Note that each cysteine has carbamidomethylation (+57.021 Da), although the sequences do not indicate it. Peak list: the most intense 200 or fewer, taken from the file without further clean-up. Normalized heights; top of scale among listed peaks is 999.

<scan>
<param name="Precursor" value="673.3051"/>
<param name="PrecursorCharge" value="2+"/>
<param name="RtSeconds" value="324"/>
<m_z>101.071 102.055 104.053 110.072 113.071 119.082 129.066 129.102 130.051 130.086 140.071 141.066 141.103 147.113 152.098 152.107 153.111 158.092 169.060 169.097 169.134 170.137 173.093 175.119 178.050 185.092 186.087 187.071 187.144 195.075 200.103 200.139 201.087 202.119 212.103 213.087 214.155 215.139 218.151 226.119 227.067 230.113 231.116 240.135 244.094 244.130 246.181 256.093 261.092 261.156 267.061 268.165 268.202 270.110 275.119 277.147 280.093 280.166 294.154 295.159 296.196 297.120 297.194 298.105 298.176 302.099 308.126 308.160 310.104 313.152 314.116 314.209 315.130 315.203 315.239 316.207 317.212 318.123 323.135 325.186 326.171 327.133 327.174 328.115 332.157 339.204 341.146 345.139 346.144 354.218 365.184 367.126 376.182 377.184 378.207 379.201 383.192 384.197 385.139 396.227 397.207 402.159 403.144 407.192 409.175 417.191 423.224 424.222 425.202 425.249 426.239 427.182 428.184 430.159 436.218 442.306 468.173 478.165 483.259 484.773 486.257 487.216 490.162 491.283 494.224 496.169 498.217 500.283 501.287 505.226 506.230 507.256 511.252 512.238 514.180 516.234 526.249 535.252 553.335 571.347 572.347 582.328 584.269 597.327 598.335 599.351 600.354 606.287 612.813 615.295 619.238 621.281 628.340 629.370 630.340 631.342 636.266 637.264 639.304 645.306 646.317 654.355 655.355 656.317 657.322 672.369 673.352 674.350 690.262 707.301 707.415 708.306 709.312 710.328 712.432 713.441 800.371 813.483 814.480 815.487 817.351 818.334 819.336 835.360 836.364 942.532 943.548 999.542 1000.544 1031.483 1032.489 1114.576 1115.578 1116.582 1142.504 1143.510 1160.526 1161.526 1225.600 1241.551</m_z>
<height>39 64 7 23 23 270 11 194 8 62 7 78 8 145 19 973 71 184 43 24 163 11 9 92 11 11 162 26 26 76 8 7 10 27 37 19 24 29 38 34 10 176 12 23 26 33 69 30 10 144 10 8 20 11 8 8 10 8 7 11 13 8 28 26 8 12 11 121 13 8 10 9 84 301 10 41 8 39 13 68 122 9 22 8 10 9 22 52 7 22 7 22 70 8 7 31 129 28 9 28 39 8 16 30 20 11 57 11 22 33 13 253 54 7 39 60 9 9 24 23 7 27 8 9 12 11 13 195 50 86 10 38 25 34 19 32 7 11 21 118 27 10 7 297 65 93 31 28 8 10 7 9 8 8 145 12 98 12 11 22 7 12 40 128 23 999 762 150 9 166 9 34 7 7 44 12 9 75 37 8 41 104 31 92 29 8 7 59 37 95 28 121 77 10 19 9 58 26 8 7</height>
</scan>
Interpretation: NAEK(cr)QAMEDNK
Conf.: 99%
Other candidates: nothing close
Calculated monoisotopic mass: 1344.5980 Da
Cleavages seen: 9 of 10
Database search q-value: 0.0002
Organism: Escherichia coli
Neutral mass: 1344.596 Da
Fragment annotation: 101.071 -> Q immonium, 102.055 -> E immonium, 104.053 -> M immonium, 129.102 -> y1-H2O, 130.086 -> y1-NH3, 147.113 -> y1, 158.092 -> a2, 169.060 -> b2-NH3, 186.087 -> b2, 244.130 -> y2-NH3, 261.156 -> y2, 297.120 -> b3-H2O, 298.105 -> b3-NH3, 315.130 -> b3, 376.182 -> y3, 377.184 -> y3 isotope, 396.227 -> int(K(cr)QA), 397.207 -> int(AEK(cr)), 409.175 -> y7-H2O++, 483.259 -> a4, 487.216 -> y4-H2O, 490.162 -> int(MEDN), 494.224 -> b4-NH3, 505.226 -> y4, 506.230 -> y4 isotope, 511.252 -> b4, 619.238 -> y5-NH3, 636.266 -> y5, 637.264 -> y5 isotope, 639.304 -> b5, 707.301 -> y6, 708.306 -> y6 isotope, 709.312 -> y6 2nd isotope, 817.351 -> y7-H2O, 818.334 -> y7-NH3, 819.336 -> y7-NH3 isotope, 835.360 -> y7, 836.364 -> y7 isotope, 1031.483 -> y8, 1032.489 -> y8 isotope, 1160.526 -> y9, 1161.526 -> y9 isotope

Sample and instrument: organism=Escherichia coli. Recorded for this sample: material: whole-cell protein; genotype: wild type; extract: crotonyl-lysine peptide enrichment. Enzyme used for proteolysis: trypsin. Acquisition: HCD on Q Exactive.